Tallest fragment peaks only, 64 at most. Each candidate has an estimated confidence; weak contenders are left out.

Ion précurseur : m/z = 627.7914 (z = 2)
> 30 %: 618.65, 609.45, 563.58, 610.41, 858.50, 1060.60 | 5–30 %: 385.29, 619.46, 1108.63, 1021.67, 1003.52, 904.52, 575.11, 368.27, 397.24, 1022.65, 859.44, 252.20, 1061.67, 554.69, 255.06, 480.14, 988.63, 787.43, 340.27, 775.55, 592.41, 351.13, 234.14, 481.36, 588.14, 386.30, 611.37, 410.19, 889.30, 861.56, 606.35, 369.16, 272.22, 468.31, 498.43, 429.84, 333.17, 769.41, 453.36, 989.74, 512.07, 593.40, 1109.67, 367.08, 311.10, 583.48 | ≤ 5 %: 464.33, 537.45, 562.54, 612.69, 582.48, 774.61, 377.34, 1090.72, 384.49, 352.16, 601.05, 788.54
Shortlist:
1) H(+57.02)GVEGSYAYSK	uncertain
2) (+57.02)-HGVEGSYAYSK	outside chance
Organism: Bacillus subtilis
Annotation under the best match: 397.24 y3 | 468.31 y4 | 775.55 y7 | 904.52 y8 | 1003.52 y9 | 1060.60 y10 | 252.20 b2 | 537.45 b5 | 787.43 b7 | 858.50 b8 | 1021.67 b9 | 1108.63 b10 | 333.17 b3-H2O | 606.35 b6-H2O | 769.41 b7-H2O | 618.65 p-H2O 2+ | 788.54 b7 M+1 | 859.44 b8 M+1 | 1022.65 b9 M+1 | 1061.67 y10 M+1 | 1109.67 b10 M+1

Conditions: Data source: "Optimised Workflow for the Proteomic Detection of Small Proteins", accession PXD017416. Biological source: Bacillus subtilis subsp. subtilis str. 168. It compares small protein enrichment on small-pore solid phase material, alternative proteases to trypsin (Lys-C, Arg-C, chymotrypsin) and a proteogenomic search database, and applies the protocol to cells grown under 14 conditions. Conditions of this sample: strain: 168 trp+; material: cells; extract: trypsin digest; method: LTQ Orbitrap Elite, CID. Digestion enzyme: trypsin. Fragmentation mode: CID. Expect fragment mass errors of up to 0.5 m/z.